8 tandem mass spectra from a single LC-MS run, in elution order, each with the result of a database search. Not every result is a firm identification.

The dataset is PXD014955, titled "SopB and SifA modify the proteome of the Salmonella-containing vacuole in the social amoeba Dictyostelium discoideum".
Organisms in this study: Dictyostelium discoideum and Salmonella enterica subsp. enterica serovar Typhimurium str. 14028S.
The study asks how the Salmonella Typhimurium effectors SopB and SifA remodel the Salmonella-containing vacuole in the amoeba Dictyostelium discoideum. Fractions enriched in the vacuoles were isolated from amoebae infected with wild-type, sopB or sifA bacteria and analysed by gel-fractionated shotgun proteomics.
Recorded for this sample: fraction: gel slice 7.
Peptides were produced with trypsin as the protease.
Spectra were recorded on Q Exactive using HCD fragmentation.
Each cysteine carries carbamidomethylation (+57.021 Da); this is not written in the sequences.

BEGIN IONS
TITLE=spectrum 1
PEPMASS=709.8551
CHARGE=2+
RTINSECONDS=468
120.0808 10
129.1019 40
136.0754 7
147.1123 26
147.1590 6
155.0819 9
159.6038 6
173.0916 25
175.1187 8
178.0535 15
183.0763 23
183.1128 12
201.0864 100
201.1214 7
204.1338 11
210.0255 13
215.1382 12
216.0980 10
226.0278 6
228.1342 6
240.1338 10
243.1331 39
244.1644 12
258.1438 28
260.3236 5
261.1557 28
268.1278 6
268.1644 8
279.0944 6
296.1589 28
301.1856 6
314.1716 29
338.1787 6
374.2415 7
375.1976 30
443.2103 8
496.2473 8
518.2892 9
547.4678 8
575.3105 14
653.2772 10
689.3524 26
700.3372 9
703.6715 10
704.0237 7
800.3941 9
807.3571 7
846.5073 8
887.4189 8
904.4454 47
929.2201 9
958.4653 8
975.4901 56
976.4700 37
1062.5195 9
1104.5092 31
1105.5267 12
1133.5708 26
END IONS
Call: EALEASQNSLNNK picked at isotope +1
Conf.: 90%
Runners-up: -
Fragment matches: 129.1019 is y1-H2O+, 147.1123 is y1+, 173.0916 is a2+, 183.0763 is b2-H2O+, 183.1128 is int SL-H2O, 201.0864 is b2+, 201.1214 is int SL, 215.1382 is int LE-CO, 216.0980 is int SQ, 228.1342 is int LN, 243.1331 is int LE, 261.1557 is y2+, 296.1589 is b3-H2O+, 314.1716 is b3+, 375.1976 is y3+, 443.2103 is b4+, 496.2473 is b5-H2O+, 575.3105 is y5+, 689.3524 is y6+, 700.3372 is p-H2O++, 800.3941 is y7-NH3+, 887.4189 is y8-NH3+, 904.4454 is y8+, 958.4653 is y9-NH3+, 975.4901 is y9+, 1104.5092 is y10+

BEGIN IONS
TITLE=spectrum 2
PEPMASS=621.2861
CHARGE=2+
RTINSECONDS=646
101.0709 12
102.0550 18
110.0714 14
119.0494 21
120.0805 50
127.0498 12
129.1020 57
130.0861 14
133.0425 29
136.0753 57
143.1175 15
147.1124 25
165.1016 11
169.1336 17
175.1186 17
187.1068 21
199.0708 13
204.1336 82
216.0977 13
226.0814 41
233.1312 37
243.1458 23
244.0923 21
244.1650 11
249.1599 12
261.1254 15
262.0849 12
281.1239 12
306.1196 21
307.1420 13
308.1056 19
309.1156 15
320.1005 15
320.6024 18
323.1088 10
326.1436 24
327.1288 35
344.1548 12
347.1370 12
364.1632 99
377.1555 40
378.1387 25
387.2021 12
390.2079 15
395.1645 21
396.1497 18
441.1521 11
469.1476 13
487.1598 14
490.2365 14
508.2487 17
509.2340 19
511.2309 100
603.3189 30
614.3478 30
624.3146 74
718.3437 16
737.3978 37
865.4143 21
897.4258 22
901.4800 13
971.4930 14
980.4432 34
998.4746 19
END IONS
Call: M(+15.99)LDFDNVSQR picked at isotope +1
Conf.: 90%
Runners-up: -
Fragment matches: 101.0709 is immonium Q, 120.0805 is immonium F, 175.1186 is y1+, 233.1312 is a2+, 261.1254 is b2+, 390.2079 is y3+, 603.3189 is y5+, 718.3437 is y6+, 865.4143 is y7+, 980.4432 is y8+

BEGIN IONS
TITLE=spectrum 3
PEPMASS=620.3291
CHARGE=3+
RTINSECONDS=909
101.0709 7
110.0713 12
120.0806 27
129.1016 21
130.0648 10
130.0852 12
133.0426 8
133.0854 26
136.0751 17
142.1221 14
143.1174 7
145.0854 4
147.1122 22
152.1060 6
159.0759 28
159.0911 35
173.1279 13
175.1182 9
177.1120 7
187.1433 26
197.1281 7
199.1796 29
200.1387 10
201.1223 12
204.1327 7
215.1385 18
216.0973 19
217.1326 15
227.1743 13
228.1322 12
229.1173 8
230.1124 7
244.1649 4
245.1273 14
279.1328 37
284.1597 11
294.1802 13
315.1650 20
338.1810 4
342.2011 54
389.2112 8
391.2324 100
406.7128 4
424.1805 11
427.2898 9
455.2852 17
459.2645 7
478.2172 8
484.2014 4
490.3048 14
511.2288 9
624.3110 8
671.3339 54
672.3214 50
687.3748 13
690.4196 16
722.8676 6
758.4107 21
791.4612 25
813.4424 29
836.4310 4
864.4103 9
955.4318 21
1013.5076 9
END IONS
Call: LTTVHQ(+0.98)NCITSIVPFK
Conf.: 65%
Runners-up: LTTVHQN(+0.98)CITSIVPFK, 35%
The site of the modification is ambiguous.
Fragment matches (best match): 110.0713 is immonium H, 120.0806 is immonium F, 129.1016 is y1-H2O+, 130.0852 is y1-NH3+, 133.0426 is immonium C(cam), 147.1122 is y1+, 187.1433 is a2+, 197.1281 is b2-H2O+, 215.1385 is b2+, 294.1802 is y2+, 338.1810 is int TVH, 391.2324 is y3+, 478.2172 is b8++, 490.3048 is y4+, 690.4196 is y6+, 722.8676 is y12++, 791.4612 is y7+, 955.4318 is b8+

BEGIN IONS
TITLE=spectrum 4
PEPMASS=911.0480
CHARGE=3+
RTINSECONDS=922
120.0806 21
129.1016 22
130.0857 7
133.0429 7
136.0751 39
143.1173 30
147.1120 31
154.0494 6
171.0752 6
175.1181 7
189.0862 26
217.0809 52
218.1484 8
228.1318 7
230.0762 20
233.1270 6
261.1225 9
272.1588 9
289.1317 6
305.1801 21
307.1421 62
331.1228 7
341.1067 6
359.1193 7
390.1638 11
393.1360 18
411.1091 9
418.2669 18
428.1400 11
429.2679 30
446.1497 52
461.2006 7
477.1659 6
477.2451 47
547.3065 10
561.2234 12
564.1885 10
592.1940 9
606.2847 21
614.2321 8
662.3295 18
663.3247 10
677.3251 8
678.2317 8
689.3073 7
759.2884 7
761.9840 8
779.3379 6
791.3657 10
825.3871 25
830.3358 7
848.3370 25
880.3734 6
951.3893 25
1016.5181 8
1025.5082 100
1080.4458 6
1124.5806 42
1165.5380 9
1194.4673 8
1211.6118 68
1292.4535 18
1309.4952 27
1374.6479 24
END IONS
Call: GITDETCAPYEAIDNECNAEGICK picked at isotope +1
Conf.: 99%
Runners-up: -
Fragment matches: 129.1016 is y1-H2O+, 130.0857 is y1-NH3+, 133.0429 is immonium C(cam), 136.0751 is immonium Y, 143.1173 is a2+, 147.1120 is y1+, 272.1588 is b3+, 289.1317 is y2-H2O+, 307.1421 is y2+, 341.1067 is int DNE-H2O, 359.1193 is int DNE, 390.1638 is int PYE, 461.2006 is int APYE, 477.2451 is y4+, 606.2847 is y5+, 677.3251 is y6+, 689.3073 is int PYEAID, 759.2884 is b7-H2O+, 791.3657 is y7+, 830.3358 is b8-H2O+, 848.3370 is b8+, 951.3893 is y8+, 1080.4458 is y9+, 1194.4673 is y10+, 1292.4535 is y11-NH3+, 1309.4952 is y11+

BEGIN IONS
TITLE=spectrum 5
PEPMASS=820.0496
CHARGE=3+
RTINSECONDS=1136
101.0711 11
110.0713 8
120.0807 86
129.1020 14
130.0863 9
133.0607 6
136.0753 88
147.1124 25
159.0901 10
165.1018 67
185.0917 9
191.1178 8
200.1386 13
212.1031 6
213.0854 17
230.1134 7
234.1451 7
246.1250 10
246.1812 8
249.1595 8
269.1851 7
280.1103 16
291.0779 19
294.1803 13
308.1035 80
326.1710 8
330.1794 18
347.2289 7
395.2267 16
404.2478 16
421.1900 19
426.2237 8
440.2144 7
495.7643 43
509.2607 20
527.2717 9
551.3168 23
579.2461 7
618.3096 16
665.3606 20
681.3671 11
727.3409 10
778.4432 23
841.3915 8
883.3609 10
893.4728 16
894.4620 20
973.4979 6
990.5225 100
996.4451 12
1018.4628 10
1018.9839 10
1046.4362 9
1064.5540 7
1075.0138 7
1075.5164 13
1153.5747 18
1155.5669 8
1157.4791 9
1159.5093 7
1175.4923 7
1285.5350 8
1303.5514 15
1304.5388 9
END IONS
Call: FCIWGN(+0.98)HSATQYPDINFGTVK picked at isotope +2
Conf.: 90%
Runners-up: -
Fragment matches: 101.0711 is immonium Q, 110.0713 is immonium H, 120.0807 is immonium F, 129.1020 is y1-H2O+, 130.0863 is y1-NH3+, 136.0753 is immonium Y, 147.1124 is y1+, 159.0901 is immonium W, 185.0917 is int PD-CO, 212.1031 is int TQ-H2O, 213.0854 is int PD, 230.1134 is int TQ, 246.1812 is y2+, 280.1103 is a2+, 308.1035 is b2+, 326.1710 is int PDI, 347.2289 is y3+, 404.2478 is y4+, 421.1900 is b3+, 440.2144 is int PDIN, 495.7643 is y9++, 551.3168 is y5+, 579.2461 is b10-H2O++, 665.3606 is y6+, 778.4432 is y7+, 893.4728 is y8+, 973.4979 is y9-NH3+, 990.5225 is y9+, 1018.4628 is y18++, 1075.0138 is y19++, 1075.5164 is y19++ isotope, 1153.5747 is y10+, 1157.4791 is b10-H2O+, 1175.4923 is b10+, 1285.5350 is b11-H2O+, 1303.5514 is b11+

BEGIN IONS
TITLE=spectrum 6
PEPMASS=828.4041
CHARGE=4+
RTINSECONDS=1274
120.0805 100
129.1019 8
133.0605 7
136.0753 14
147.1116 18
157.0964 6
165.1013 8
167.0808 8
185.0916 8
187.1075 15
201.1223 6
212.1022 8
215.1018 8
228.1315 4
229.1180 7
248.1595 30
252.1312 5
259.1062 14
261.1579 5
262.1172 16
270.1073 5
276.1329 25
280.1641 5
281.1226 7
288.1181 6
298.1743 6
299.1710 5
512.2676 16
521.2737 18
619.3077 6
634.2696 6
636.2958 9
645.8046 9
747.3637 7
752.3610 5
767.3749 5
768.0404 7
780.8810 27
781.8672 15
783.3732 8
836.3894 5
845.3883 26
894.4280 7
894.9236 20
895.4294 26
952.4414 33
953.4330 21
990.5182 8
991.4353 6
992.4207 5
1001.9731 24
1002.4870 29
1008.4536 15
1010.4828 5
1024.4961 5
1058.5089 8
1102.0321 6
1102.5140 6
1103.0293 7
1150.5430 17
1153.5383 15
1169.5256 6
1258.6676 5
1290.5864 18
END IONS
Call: FQASEALFNPSLVDVEGGGVHEQLFDCITK picked at isotope +3
Conf.: 90%
Runners-up: FQASEALFN(+0.98)PSLVDVEGGGVHEQLFDCITK picked at isotope +2, 10%
A deamidated peptide is hard to tell from a heavier isotope of the unmodified one.
Fragment matches (best match): 120.0805 is immonium F, 129.1019 is y1-H2O+, 147.1116 is y1+, 157.0964 is int GV, 167.0808 is int PS-H2O, 185.0916 is int PS, 187.1075 is int VD-CO, 201.1223 is int SL, 212.1022 is int NP, 215.1018 is int VD, 229.1180 is int VE, 248.1595 is y2+, 252.1312 is y4-H2O++, 259.1062 is b2-NH3+, 261.1579 is int LF, 262.1172 is int FN, 270.1073 is int ASE-H2O, 276.1329 is b2+, 280.1641 is int PSL-H2O, 288.1181 is int ASE, 298.1743 is int PSL, 512.2676 is int PSLVD, 521.2737 is y4+, 634.2696 is b6+, 636.2958 is y5+, 645.8046 is y10++, 747.3637 is b7+, 752.3610 is y13++, 767.3749 is y21+++, 780.8810 is y14++, 783.3732 is y6+, 836.3894 is y15-H2O++, 845.3883 is y15++, 894.4280 is b8+, 894.9236 is y16++, 895.4294 is y16++ isotope, 952.4414 is y17++, 991.4353 is b9-NH3+, 1001.9731 is y18++, 1008.4536 is b9+, 1024.4961 is y8+, 1058.5089 is y19++, 1102.0321 is y20++, 1150.5430 is y21++, 1153.5383 is y9+, 1290.5864 is y10+

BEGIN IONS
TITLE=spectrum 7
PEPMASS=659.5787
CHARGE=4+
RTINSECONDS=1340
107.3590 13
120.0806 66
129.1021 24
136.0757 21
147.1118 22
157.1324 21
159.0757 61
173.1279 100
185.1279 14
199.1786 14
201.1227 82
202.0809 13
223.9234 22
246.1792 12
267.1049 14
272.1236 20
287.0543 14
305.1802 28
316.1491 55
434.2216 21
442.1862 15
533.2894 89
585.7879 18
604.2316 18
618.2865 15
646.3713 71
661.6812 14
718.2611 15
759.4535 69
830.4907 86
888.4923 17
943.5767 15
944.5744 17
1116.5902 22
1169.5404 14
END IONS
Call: N(+0.98)ASCVALTGVNSADSNELALLVESAK picked at isotope +1
Conf.: 80%
Runners-up: NASCVALTGVN(+0.98)SADSNELALLVESAK picked at isotope +1, 5%
Fragment matches (best match): 129.1021 is y1-H2O+, 147.1118 is y1+, 157.1324 is int AL-CO, 159.0757 is a2+, 185.1279 is int AL, 201.1227 is y2-NH3+, 202.0809 is int NS, 305.1802 is y3+, 316.1491 is int VES, 434.2216 is y4+, 533.2894 is y5+, 604.2316 is b6+, 646.3713 is y6+, 759.4535 is y7+, 830.4907 is y8+, 943.5767 is y9+, 944.5744 is y9+ isotope

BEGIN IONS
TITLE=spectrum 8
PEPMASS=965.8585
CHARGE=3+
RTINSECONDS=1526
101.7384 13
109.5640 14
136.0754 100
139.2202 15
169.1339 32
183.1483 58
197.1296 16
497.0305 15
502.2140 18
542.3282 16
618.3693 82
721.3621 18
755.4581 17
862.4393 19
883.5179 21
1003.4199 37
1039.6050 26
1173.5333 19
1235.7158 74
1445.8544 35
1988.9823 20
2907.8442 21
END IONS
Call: VLGACCENVIGYIPIPVGVAGPILLDGK picked at isotope +1
Conf.: 90%
Runners-up: -
Fragment matches: 136.0754 is immonium Y, 618.3693 is y13++, 755.4581 is y7+, 883.5179 is y9+, 1003.4199 is b9+, 1039.6050 is y11+, 1173.5333 is b11+, 1235.7158 is y13+, 1445.8544 is y15+